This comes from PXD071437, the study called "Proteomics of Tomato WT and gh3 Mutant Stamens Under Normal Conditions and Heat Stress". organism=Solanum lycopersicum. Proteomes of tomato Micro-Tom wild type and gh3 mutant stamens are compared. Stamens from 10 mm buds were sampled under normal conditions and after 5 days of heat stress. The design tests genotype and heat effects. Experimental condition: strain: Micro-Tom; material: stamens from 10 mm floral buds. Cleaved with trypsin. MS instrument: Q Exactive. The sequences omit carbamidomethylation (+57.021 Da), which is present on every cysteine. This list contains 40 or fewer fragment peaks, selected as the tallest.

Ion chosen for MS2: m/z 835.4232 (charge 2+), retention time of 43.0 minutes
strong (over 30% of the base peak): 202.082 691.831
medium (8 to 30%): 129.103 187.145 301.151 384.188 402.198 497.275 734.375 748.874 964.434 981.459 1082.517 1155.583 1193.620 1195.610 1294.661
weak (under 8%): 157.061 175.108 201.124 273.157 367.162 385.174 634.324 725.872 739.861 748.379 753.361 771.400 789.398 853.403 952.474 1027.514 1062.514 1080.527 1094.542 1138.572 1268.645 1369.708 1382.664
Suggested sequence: SNVTIQTHKEEDLVG
ID confidence: 0.99
Not ruled out: n/a
Modified residues: none
Chemical formula: C70H116N20O27
Calculated monoisotopic mass: 1668.8319 Da
Intensity explained: 64%
Cleavages seen: 10 of 14
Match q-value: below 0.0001
Species: Solanum lycopersicum
Precursor neutral mass: 1668.832 Da
Order not fixed by the main ion series: S1-N2, T7-H8, K9-E10, V14-G15
Assigned peaks:
202.082	b2
691.831	b12++
301.151	b3
384.188	b4-H2O
402.198	b4
497.275	b5-H2O
1155.583	y10
634.324	b11++
385.174	b4-NH3
1369.708	y12
201.124	int VT
1027.514	y9
1268.645	y11
1138.572	b10
725.872	y13-H2O++
789.398	y7
748.379	b13++
273.157	a3
1382.664	b12
175.108	y2
771.400	y7-H2O
739.861	b13-NH3++